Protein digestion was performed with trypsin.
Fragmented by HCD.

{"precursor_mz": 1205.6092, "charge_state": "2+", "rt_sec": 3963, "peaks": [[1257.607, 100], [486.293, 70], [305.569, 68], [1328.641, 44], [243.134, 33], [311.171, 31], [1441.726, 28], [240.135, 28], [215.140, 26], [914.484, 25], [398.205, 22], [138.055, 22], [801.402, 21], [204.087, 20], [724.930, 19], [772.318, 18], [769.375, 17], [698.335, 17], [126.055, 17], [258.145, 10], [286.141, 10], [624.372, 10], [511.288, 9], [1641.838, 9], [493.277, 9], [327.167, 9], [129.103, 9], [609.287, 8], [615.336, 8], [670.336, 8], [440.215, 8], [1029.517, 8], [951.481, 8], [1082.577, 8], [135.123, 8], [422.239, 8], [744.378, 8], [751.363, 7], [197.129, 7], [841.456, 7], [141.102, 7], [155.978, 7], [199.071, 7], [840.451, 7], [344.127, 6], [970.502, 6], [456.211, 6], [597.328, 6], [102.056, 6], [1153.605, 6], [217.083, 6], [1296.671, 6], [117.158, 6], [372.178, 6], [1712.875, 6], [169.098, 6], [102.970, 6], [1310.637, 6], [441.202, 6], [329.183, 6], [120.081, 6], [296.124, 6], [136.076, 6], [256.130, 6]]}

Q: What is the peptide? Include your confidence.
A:
1) ELESPAAASLLAPMDLGEEPLEK - 0.99

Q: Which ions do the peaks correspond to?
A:
- a1, 102.056
- y1-H2O, 129.103
- internal PA-CO, 141.102
- internal PA, 169.098
- internal ES-H2O, 199.071
- a2, 215.140
- internal ES, 217.083
- internal PAA, 240.135
- b2, 243.134
- internal SPA, 256.130
- y2-H2O, 258.145
- internal DLG, 286.141
- internal PAAA, 311.171
- internal SPAA, 327.167
- internal PMD, 344.127
- b3, 372.178
- internal PAAAS, 398.205
- b4-H2O, 441.202
- y4, 486.293
- internal PAAASL, 511.288
- y5-H2O, 597.328
- b6-H2O, 609.287
- y5, 615.336
- b7, 698.335
- y6, 744.378
- b8-H2O, 751.363
- b8, 769.375
- y7, 801.402
- y8, 914.484
- b10-H2O, 951.481
- y9, 1029.517
- b11, 1082.577
- b12, 1153.605
- y11, 1257.607
- y12-H2O, 1310.637
- y12, 1328.641
- y13, 1441.726
- y15, 1641.838
- y16, 1712.875

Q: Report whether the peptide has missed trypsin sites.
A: Zero missed sites.

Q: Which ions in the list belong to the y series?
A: y4, y5, y6, y7, y8, y9, y11, y12, y13, y15 and y16.